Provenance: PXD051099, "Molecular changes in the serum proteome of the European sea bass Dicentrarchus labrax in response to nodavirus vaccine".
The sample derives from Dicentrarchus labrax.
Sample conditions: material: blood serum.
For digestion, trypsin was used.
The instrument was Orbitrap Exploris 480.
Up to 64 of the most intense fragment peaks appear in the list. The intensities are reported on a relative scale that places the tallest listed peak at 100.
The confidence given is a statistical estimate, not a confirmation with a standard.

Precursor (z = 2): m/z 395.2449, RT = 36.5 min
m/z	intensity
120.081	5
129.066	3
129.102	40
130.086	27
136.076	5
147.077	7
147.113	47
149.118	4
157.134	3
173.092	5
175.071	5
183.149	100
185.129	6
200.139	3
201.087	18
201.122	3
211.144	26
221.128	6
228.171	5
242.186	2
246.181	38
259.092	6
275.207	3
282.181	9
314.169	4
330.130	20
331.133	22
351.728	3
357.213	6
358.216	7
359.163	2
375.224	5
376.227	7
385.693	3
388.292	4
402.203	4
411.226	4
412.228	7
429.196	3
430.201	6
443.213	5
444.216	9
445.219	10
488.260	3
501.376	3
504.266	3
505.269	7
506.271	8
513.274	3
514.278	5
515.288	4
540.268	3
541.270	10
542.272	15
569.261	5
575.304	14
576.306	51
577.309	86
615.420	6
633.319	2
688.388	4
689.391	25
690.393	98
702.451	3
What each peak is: y1+ (147.113); y2+ (275.207); y3+ (388.292); y4+ (501.376); y5+ (615.420); y6+ (702.451); y6++ (351.728); b2+ (175.071); y1-H2O+ (129.102); y1-NH3+ (130.086); a2+ (147.077)
Top candidate: SSNILKK
Reliability: good, 90%
Calculated mass: 788.4756 Da
Intensity explained: 17%
Cleavages seen: 6 of 6
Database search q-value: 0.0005
Source protein: Complement C3 (LOC127354389, A0A8C4HN87)
Position in protein: 946-952
Species: Dicentrarchus labrax